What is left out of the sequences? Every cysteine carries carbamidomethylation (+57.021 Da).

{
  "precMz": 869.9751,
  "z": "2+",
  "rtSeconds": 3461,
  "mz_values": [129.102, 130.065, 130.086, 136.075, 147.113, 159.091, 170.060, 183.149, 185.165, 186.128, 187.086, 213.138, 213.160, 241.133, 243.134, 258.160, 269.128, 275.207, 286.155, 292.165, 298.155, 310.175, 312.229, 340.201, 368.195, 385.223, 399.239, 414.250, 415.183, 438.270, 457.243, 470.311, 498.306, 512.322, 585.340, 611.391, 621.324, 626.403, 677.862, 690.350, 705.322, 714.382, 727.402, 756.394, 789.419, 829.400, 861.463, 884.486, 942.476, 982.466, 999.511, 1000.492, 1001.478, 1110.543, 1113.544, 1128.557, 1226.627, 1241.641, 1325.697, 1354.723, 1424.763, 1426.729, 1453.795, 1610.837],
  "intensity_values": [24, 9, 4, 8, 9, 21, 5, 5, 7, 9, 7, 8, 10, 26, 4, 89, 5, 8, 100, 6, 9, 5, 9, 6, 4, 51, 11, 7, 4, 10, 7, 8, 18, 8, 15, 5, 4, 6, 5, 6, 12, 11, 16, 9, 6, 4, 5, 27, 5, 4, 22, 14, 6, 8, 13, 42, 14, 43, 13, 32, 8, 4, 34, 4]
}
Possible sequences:
* WVVLLEDGIEFYKK, probability 0.99
Mods: none
Formula: C85H127N17O22
Monoisotopic mass: 1737.9342 Da
Mass error: +0.9 ppm
Protein match: Pleckstrin (PLEK, P08567)
Protein's organism: Homo sapiens
Measured neutral mass: 1737.936 Da
Marked peaks:
y1	147.11
y2	275.21
y3	438.27
y4	585.34
y5	714.38
y7	884.49
y8	999.51
y9	1128.56
y10	1241.64
y10++	621.32
y11	1354.72
y11++	677.86
y12	1453.80
y12++	727.40
b2	286.16
b3	385.22
b4	498.31
b5	611.39
y1-H2O	129.10
y1-NH3	130.09
y9-H2O	1110.54
a2	258.16
a4	470.31
prec-NH3++	861.46
int VL-CO	185.17
int VL	213.16
int LE	243.13
int YK	292.17
int VVL	312.23
int LEDG	415.18
imm. Y	136.08
imm. W	159.09

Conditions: Source species: Homo sapiens. Peptide fragmentation: HCD.